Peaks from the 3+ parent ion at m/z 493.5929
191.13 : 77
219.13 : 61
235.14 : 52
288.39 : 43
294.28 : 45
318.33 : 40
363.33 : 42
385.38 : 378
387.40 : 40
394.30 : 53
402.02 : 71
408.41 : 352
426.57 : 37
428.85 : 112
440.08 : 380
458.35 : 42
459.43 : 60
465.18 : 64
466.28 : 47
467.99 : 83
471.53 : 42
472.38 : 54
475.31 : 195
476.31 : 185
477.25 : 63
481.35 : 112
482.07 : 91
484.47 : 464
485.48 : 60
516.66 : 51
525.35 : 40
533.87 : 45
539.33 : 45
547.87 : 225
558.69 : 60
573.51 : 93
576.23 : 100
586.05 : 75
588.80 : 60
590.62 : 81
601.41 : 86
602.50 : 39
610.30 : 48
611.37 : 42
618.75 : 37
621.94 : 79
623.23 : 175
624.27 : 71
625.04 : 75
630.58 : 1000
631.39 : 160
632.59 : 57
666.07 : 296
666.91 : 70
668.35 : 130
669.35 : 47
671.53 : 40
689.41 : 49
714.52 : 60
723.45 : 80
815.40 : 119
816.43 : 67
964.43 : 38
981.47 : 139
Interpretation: SFQFLNDEIPIR - 0.90
PTMs: none | Chemical formula: C68H103N17O20 | Calculated monoisotopic mass: 1477.7565 Da | Precursor error: +0.2 ppm | Intensity explained: 17% | Backbone bonds with an ion: 5 of 11 | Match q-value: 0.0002 | Order taken from the database: S1-F2, Q3-L5, N6-E8, I11-R12
Annotation:
- b2, 235.14
- y2, 288.39
- y3, 385.38
- y7++, 428.85
- y4-NH3, 481.35
- b9++, 547.87
- b5 or y10++, 623.23
- b8, 981.47

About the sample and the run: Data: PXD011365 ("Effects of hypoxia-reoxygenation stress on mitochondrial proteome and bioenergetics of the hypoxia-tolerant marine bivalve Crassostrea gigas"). Sample source (organism): Magallana gigas. Sample details: material: gill mitochondria; extract: phosphoprotein-enriched mitochondrial proteins. The sample was digested using trypsin. Fragments were measured at unit resolution, so match them within 0.5 m/z.